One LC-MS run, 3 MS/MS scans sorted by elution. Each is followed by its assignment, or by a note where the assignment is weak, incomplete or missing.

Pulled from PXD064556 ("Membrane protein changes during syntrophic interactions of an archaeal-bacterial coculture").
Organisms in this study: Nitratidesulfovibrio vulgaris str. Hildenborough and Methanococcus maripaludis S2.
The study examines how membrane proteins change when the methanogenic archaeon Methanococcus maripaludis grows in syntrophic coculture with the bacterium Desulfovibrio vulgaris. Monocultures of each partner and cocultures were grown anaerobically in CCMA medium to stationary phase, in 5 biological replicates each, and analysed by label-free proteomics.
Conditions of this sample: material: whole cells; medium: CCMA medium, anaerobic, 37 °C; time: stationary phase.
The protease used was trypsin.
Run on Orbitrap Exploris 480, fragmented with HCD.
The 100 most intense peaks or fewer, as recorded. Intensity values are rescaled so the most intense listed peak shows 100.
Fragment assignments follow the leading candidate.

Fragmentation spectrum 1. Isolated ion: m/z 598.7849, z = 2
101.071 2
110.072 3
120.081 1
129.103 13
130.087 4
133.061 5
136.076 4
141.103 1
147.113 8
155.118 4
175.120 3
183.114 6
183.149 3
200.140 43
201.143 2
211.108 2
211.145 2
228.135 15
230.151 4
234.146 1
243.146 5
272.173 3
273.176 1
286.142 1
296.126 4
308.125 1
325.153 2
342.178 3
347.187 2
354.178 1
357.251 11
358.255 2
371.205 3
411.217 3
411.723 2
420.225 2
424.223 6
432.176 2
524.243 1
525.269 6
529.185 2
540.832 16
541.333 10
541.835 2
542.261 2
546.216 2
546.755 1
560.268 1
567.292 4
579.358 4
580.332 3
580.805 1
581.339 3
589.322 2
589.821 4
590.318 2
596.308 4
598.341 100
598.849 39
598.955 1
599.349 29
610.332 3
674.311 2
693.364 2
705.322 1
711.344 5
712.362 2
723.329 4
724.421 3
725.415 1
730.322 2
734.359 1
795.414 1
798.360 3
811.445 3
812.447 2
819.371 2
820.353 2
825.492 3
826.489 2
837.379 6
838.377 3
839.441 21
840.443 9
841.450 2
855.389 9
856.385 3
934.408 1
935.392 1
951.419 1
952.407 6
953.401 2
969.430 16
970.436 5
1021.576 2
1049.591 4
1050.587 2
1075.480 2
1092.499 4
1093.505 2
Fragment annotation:
- 133.061: y1
- 136.076: imm(Y)
- 200.140: a2
- 201.143: a2 iso1
- 211.108: b2-NH3
- 228.135: b2
- 296.126: y2
- 325.153: b3-NH3
- 342.178: b3
- 424.223: y3
- 524.243: b10-NH3 2+
- 525.269: y4
- 596.308: y5
- 798.360: y7
- 837.379: y8-H2O
- 838.377: y8-H2O iso1
- 855.389: y8
- 856.385: y8 iso1
- 951.419: y9-H2O
- 952.407: y9-NH3
- 969.430: y9
- 970.436: y9 iso1
Leading candidate: NLNGSDATKYN, 99%
Bonds covered: 8 of 10; Termini: one end was not made by the enzyme

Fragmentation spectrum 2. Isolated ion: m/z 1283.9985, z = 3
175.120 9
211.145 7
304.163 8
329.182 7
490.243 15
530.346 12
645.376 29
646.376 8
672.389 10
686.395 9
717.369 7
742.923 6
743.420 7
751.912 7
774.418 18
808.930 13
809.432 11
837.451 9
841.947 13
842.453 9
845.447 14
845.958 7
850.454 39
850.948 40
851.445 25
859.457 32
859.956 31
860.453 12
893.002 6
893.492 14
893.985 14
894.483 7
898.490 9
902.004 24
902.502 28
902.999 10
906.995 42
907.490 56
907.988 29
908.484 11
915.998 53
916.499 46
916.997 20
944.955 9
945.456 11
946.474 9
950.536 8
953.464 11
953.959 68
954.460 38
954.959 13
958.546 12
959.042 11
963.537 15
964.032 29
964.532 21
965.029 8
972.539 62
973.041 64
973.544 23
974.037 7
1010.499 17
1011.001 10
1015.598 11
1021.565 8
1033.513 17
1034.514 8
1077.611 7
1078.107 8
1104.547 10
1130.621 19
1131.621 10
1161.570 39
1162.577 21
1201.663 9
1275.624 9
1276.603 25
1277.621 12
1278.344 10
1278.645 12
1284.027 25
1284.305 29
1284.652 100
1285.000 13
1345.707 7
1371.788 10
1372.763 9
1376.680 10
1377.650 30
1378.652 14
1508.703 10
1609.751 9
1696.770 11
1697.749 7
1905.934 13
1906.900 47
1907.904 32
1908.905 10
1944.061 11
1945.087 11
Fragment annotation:
- 175.120: y1
- 211.145: IP internal
- 304.163: y2
- 329.182: NTI internal
- 490.243: y3
- 530.346: b4
- 645.376: b5
- 646.376: b5 iso1
- 686.395: b12 2+
- 717.369: y5
- 751.912: b13 2+
- 774.418: b6
- 808.930: b14 2+
- 809.432: b14 2+ iso1
- 850.454: b15-H2O 2+
- 850.948: b15-H2O 2+ iso1
- 851.445: b15-H2O 2+ iso2
- 859.457: b15 2+
- 859.956: b15 2+ iso1
- 860.453: b15 2+ iso2
- 906.995: b16-H2O 2+
- 907.490: b16-NH3 2+
- 907.988: b16-NH3 2+ iso1
- 908.484: b16-NH3 2+ iso2
- 915.998: b16 2+
- 916.499: b16 2+ iso1
- 916.997: b16 2+ iso2
- 944.955: y17-H2O 2+
- 945.456: y17-H2O 2+ iso1
- 946.474: y7
- 953.959: y17 2+
- 954.460: y17 2+ iso1
- 954.959: y17 2+ iso2
- 963.537: b17-H2O 2+
- 964.032: b17-NH3 2+
- 964.532: b17-NH3 2+ iso1
- 965.029: b17-NH3 2+ iso2
- 972.539: b17 2+
- 973.041: b17 2+ iso1
- 973.544: b17 2+ iso2
- 974.037: b17 2+ iso3
- 1010.499: y18 2+
- 1011.001: y18 2+ iso1
- 1015.598: b8
- 1033.513: y8
- 1034.514: y8 iso1
- 1077.611: b19 2+
- 1078.107: b19 2+ iso1
- 1104.547: y9
- 1130.621: b9
- 1131.621: b9 iso1
- 1161.570: y10
- 1162.577: y10 iso1
- 1201.663: b10
- 1276.603: y11
- 1371.788: b12
- 1377.650: y12
- 1378.652: y12 iso1
- 1508.703: y13
- 1609.751: y14
- 1696.770: y15
- 1906.900: y17
- 1907.904: y17 iso1
- 1908.905: y17 iso2
- 1944.061: b17
Leading candidate: RLFLDEKLDAGIMNTIIPLSTMTN(deam)GASTQNLWER, 95%
Bonds covered: 25 of 33

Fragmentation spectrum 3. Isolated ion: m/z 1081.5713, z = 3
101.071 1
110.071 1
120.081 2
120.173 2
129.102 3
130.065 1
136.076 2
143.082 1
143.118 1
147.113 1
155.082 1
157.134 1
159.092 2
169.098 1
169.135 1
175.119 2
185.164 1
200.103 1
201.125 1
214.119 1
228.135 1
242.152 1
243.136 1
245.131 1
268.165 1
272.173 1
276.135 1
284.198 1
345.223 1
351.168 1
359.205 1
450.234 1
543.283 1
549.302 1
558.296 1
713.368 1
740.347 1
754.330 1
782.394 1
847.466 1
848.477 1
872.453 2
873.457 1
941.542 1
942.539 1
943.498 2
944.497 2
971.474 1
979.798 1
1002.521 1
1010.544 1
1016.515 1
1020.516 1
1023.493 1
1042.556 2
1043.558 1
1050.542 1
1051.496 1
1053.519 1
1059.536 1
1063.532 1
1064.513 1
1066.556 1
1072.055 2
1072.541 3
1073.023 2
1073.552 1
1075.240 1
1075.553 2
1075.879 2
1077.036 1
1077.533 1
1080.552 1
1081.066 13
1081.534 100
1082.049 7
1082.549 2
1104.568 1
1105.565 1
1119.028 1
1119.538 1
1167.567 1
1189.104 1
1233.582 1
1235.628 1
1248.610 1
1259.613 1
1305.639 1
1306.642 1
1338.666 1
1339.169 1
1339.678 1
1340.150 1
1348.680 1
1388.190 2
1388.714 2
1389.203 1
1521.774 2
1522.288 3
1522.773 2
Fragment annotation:
- 101.071: a1
- 120.081: imm(F)
- 159.092: imm(W)
- 175.119: y1
- 200.103: b2
- 268.165: PAV internal
- 272.173: y2
- 351.168: b4-NH3
- 359.205: y3
- 450.234: b5-NH3
- 549.302: b6-NH3
- 558.296: y5
- 872.453: y8
- 873.457: y8 iso1
- 943.498: y9
- 944.497: y9 iso1
- 1042.556: y10
- 1043.558: y10 iso1
- 1075.240: prec-H2O 3+
- 1075.553: prec-NH3 3+
- 1075.879: prec-NH3 3+ iso1
- 1338.666: y24 2+
- 1339.169: y24 2+ iso1
- 1339.678: y24 2+ iso2
- 1388.190: y25 2+
- 1521.774: y28 2+
- 1522.288: y28 2+ iso1
Leading candidate: QAPAVVSVDEDRFSWVVSNLVANSLQASPR picked at isotope +1, 80%; Q(deam)APAVVSVDEDRFSWVVSNLVANSLQASPR, 10%